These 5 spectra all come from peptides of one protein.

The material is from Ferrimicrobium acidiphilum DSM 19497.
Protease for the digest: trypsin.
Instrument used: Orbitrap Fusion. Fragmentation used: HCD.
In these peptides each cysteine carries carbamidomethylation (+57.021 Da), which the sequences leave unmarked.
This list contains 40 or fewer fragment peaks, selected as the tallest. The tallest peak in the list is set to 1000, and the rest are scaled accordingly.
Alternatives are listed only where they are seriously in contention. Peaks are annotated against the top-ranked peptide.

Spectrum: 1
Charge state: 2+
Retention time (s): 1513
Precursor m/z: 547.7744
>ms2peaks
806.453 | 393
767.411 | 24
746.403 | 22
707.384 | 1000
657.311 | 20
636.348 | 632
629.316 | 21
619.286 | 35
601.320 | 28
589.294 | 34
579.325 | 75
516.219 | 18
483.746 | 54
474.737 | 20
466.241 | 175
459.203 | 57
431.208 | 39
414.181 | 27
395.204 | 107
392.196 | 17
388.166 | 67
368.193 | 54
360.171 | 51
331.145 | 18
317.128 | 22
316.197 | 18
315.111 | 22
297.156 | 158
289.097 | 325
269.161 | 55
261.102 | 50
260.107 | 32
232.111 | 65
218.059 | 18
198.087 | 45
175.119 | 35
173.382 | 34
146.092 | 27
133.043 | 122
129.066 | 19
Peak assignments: 175.119 [y1 +R], 395.204 [y3 +GY], 466.241 [y4 +A], 579.325 [y5 +L], 636.348 [y6 +G], 707.384 [y7 +A], 806.453 [y8 +V], 483.746 [y9^2 +C], 129.066 [b2 +AG], 289.097 [b3 +C], 388.166 [b4 +V], 459.203 [b5 +A], 516.219 [b6 +G], 261.102 [a3], 360.171 [a4], 431.208 [a5], 218.059 [internal GC], 232.111 [internal CV-CO], 260.107 [internal CV], 317.128 [internal GCV], 331.145 [internal CVA], 133.043 [immonium C(cam)]
Shortlist:
#1 AGCVAGLAGYR (0.99)

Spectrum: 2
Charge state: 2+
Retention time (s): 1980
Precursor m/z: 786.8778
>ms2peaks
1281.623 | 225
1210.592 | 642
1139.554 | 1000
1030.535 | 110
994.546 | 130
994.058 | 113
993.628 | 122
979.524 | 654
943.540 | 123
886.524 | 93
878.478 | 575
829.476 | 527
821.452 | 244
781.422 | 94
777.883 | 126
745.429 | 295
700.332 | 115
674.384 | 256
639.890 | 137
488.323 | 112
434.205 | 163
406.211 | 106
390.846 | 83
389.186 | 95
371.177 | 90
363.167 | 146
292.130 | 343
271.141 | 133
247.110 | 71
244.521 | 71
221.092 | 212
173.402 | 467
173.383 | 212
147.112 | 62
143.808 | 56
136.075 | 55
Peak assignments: 488.323 [y4], 674.384 [y6 +GE], 821.452 [y7 +F], 878.478 [y8 +G], 979.524 [y9 +T], 1139.554 [y10 +C], 1210.592 [y11 +A], 1281.623 [y12 +A], 221.092 [b2 +YG], 292.130 [b3 +A], 363.167 [b4 +A], 434.205 [b5 +A], 406.211 [a5], 271.141 [internal GAAA], 136.075 [immonium Y]
Shortlist:
#1 YGAAACTGFGELSIR (0.99)

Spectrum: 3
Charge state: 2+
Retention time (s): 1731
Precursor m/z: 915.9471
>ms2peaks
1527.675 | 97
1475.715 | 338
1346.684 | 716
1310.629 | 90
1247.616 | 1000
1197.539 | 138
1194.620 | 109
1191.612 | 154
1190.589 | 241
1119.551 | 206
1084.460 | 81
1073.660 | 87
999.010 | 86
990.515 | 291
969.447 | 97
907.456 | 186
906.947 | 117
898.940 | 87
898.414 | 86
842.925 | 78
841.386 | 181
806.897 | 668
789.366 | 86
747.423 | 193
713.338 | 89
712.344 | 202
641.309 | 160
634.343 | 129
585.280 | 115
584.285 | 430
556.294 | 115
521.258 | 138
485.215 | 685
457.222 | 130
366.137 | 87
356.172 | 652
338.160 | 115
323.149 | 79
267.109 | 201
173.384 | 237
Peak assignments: 521.258 [y5], 634.343 [y6 +L], 747.423 [y7 +L], 990.515 [y10 +GAD], 1119.551 [y11 +E], 1190.589 [y12 +A], 1247.616 [y13 +G], 1346.684 [y14 +V], 1475.715 [y15 +E], 806.897 [y16^2 +H], 356.172 [b3 +FAH], 485.215 [b4 +E], 584.285 [b5 +V], 641.309 [b6 +G], 712.344 [b7 +A], 841.386 [b8 +E], 898.414 [b9 +G], 969.447 [b10 +A], 1084.460 [b11 +D], 1197.539 [b12 +L], 1310.629 [b13 +L], 338.160 [b3-H2O], 457.222 [a4], 906.947 [prec-H2O^2], 267.109 [internal HE], 907.456 [prec-H2O^2 M+1]
Shortlist:
#1 FAHEVGAEGADLLTDSAK (0.99)

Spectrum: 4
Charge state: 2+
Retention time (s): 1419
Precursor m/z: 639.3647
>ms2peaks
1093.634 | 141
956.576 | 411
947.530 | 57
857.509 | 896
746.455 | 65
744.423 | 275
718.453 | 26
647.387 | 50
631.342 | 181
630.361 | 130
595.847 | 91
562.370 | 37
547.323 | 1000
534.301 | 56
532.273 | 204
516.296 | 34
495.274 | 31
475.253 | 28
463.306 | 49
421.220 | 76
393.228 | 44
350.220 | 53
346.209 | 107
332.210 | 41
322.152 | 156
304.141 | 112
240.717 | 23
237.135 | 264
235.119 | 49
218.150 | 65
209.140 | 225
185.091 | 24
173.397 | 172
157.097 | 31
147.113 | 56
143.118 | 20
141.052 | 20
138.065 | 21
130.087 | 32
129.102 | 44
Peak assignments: 147.113 [y1 +K], 218.150 [y2 +A], 346.209 [y4 +GA], 475.253 [y5 +E], 532.273 [y6 +G], 631.342 [y7 +V], 744.423 [y8 +L], 857.509 [y9 +L], 956.576 [y10 +V], 1093.634 [y11 +H], 547.323 [y11^2], 595.847 [y12^2 +P], 185.091 [b2 +SP], 322.152 [b3 +H], 421.220 [b4 +V], 534.301 [b5 +L], 647.387 [b6 +L], 746.455 [b7 +V], 495.274 [b10^2 +GEG], 129.102 [y1-H2O], 130.087 [y1-NH3], 304.141 [b3-H2O], 516.296 [b5-H2O], 157.097 [a2], 630.361 [prec-H2O^2], 209.140 [internal HV-CO], 235.119 [internal PH], 237.135 [internal HV], 350.220 [internal HVL], 463.306 [internal HVLL]
Shortlist:
#1 SPHVLLVGEGAAK (0.99)

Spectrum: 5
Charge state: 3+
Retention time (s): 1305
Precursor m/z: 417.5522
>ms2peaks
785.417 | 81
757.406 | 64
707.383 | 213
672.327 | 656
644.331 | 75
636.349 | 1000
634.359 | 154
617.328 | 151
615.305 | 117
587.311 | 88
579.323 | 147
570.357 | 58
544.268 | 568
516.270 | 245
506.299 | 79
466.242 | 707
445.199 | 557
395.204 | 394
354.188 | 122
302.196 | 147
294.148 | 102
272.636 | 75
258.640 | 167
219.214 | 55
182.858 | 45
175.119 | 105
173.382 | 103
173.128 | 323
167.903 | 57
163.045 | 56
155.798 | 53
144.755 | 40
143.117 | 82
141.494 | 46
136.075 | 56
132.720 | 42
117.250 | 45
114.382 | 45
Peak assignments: 175.119 [y1 +R], 395.204 [y3 +GY], 466.242 [y4 +A], 579.323 [y5 +L], 636.349 [y6 +G], 707.383 [y7 +A], 445.199 [b4], 544.268 [b5 +V], 272.636 [b5^2], 615.305 [b6 +A], 672.327 [b7 +G], 785.417 [b8 +L], 516.270 [a5], 587.311 [a6], 644.331 [a7], 136.075 [immonium Y]
Shortlist:
#1 RAGCVAGLAGYR (0.99)

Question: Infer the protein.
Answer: N(4)-(Beta-N-acetylglucosaminyl)-L-asparaginase (FEAC_28500, A0A0D8FQ55).

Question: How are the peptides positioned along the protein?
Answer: RAGCVAGLAGYR (69-80), AGCVAGLAGYR (70-80), SPHVLLVGEGAAK (93-105), FAHEVGAEGADLLTDSAK (106-123), YGAAACTGFGELSIR (203-217).

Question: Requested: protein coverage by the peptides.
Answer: Coverage = 58/301 residues = 19%.